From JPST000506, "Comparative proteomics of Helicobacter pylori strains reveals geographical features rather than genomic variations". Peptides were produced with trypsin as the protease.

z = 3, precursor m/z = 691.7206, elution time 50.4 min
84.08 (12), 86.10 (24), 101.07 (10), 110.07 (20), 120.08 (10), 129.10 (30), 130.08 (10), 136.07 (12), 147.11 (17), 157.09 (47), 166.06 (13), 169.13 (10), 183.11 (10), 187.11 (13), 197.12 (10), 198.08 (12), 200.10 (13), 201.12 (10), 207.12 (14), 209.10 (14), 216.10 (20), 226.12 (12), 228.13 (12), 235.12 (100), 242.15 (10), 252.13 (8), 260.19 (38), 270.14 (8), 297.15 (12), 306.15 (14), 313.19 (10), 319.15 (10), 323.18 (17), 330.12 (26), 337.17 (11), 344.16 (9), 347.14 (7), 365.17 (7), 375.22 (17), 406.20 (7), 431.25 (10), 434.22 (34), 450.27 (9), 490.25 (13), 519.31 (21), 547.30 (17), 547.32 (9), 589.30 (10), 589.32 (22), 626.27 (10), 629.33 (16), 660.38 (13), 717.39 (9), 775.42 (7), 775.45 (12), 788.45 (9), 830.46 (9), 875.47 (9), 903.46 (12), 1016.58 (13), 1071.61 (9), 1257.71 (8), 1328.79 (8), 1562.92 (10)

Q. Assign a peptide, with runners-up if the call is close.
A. VGASPVPHAQILQSVVDDLK [secure]

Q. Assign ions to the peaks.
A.
84.08 → immonium K-NH3
86.10 → immonium L/I
101.07 → immonium Q
110.07 → immonium H
129.10 → a_2
130.08 → y_1-NH3
147.11 → y_1
157.09 → b_2
198.08 → internal-GAS-H2O
216.10 → internal-GAS
228.13 → b_3
260.19 → y_2
297.15 → b_4-H2O
330.12 → internal-VDD
375.22 → y_3
490.25 → y_4
547.30 → internal-PHAQI
589.32 → y_5
660.38 → internal-PHAQIL
775.42 → y_7
903.46 → y_8
1016.58 → y_9
1257.71 → y_11

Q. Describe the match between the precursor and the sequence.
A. Using the theoretical m/z of 691.7161, one obtains an error of +6.4 ppm.

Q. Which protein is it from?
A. Lipoprotein (RGC63_06560, A0AAW9KTT1, Helicobacter pylori), residues 41 to 60; number of other genes with the same peptide: 2.

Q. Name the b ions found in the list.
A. b2 and b3.

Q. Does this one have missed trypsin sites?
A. Missed sites: 0.